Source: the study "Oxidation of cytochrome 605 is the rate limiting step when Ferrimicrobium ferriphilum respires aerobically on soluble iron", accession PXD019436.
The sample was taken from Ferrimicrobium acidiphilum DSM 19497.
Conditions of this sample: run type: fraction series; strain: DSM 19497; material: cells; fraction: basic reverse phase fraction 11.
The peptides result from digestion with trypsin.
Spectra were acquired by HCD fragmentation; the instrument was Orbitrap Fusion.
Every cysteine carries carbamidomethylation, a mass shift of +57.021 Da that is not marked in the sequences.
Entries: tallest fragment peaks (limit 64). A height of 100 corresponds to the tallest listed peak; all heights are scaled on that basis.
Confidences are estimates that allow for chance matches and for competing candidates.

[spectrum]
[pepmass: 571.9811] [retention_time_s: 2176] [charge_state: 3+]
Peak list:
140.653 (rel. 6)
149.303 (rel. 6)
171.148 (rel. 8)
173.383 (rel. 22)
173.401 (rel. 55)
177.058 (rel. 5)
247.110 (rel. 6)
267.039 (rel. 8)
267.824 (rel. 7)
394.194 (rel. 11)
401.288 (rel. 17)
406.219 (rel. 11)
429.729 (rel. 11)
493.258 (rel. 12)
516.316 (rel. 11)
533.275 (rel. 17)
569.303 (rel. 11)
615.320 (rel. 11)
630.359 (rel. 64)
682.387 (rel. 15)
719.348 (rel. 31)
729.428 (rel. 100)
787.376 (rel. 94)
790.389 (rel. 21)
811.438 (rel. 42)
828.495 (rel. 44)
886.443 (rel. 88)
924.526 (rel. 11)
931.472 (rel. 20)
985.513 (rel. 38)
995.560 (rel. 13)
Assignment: FRVPDGDVVVNDLIR, probability 0.99
PTMs: none; Elemental formula: C76H124N22O23; Calculated mass: 1712.9210 Da; Explained intensity: 59%; Backbone bonds with an ion: 6 of 14; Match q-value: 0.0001; Observed mass: 1712.921 Da; Stretches of unproven order: F1-D7, L13-R15
Ions assigned: 394.194 (b(7) 2+), 401.288 (y(3)), 493.258 (b(9) 2+), 516.316 (y(4)), 630.359 (y(5)), 729.428 (y(6)), 787.376 (b(7)), 828.495 (y(7)), 886.443 (b(8)), 985.513 (b(9))